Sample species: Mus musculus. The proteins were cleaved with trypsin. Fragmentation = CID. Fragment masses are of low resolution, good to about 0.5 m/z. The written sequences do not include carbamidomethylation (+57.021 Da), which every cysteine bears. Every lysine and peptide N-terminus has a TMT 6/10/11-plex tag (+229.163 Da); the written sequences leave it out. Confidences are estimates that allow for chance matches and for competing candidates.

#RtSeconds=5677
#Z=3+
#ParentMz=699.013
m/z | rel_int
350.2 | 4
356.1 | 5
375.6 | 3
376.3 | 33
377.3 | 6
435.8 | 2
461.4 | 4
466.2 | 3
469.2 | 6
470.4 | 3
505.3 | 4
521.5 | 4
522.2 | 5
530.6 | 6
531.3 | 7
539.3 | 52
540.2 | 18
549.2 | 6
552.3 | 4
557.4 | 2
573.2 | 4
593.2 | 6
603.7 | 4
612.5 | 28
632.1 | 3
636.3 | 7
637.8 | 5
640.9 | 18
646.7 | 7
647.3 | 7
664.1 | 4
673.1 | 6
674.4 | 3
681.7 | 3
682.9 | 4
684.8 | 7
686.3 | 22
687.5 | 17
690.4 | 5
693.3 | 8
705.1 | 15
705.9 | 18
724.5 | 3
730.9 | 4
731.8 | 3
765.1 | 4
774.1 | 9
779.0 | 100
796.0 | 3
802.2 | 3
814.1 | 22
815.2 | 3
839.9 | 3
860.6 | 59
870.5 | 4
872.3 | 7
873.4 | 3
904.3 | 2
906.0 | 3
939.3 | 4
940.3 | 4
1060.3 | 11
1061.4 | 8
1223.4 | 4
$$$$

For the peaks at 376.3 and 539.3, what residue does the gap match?
Observed 163.0, residue mass 163.1, matched to tyrosine (Y).

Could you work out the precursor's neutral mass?
Taking the proton mass 1.00728 off the m/z and then multiplying by 3 gives 2094.017 Da.

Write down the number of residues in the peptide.
Residues: 13.

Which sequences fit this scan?
DDITQEEYGEFYK (confidence 99%)

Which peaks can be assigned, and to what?
376.3	y1
377.3	y1 iso1
539.3	y2
540.2	y2 iso1
573.2	b3
612.5	b8 2+
640.9	b9 2+
647.3	y8 2+
686.3	y3
705.1	b10 2+
779.0	b11 2+
802.2	b5
860.6	b12 2+
872.3	y5
873.4	y5 iso1
1060.3	b7
1061.4	b7 iso1
1223.4	b8

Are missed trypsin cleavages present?
There are none.

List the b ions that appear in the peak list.
b3, b5, b7, b8, b9, b10, b11 and b12.

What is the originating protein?
Heat shock protein HSP 90-beta (Hsp90ab1, P11499), residues 294 to 306.